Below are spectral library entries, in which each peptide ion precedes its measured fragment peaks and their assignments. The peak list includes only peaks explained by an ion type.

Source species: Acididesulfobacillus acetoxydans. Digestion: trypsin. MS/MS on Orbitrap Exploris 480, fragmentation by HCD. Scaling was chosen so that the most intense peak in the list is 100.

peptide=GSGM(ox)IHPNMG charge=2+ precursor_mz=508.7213
{418.18, 100} = y4
{104.05, 96} = Imm-M
{872.38, 79} = y8
{117.07, 73} = a2
{110.07, 73} = Imm-H
{145.06, 64} = b2
{207.08, 54} = y2
{184.07, 45} = b3-H2O
{455.21, 37} = int. GM(ox)IH
{668.32, 30} = y6
{599.27, 29} = b6
{396.68, 26} = b8-H2O(2+)
{555.24, 25} = y5
{746.36, 24} = b8-CH4SO
{815.35, 22} = y7
{343.15, 22} = int. PNM
{535.26, 22} = b6-CH4SO
{349.12, 20} = b4
{571.27, 19} = a6
{401.15, 19} = y4-NH3
{581.26, 17} = b6-H2O
{127.05, 16} = b2-H2O
Posterior probability: 0.99

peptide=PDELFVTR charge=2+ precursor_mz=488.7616
{879.46, 100} = y7
{764.43, 59} = y6
{522.31, 58} = y4
{635.39, 37} = y5
{213.09, 33} = b2
{342.13, 29} = b3
{120.08, 28} = Imm-F
{185.09, 25} = a2
{375.24, 15} = y3
{175.12, 14} = y1
{173.13, 10} = int. VT-CO
{746.43, 8} = y6-H2O
{102.06, 7} = Imm-E
{259.14, 7} = y2-NH3
{276.17, 7} = y2
{455.22, 7} = b4
{358.16, 5} = int. DEL
{861.45, 4} = y7-H2O
{479.76, 4} = precursor-H2O(2+)
{314.14, 3} = a3
{201.12, 3} = int. VT
{158.09, 2} = y1-NH3
{324.12, 2} = b3-H2O
Posterior probability: 0.99

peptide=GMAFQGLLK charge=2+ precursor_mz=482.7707
{776.47, 100} = y7
{120.08, 77} = Imm-F
{161.08, 60} = a2
{189.07, 49} = b2
{129.10, 44} = y1-H2O
{705.43, 40} = y6
{558.36, 25} = y5
{430.30, 25} = y4
{147.11, 17} = y1
{260.11, 16} = b3
{541.34, 12} = y5-NH3
{191.12, 12} = int. AF-CO
{143.12, 11} = int. GL-CO
{260.20, 10} = y2
{130.09, 9} = y1-NH3
{404.20, 8} = int. AFQG
{333.16, 8} = int. FQG
{171.11, 8} = int. GL
{299.17, 7} = int. QGL
{101.07, 7} = Imm-Q
{219.11, 5} = int. AF
Posterior probability: 0.99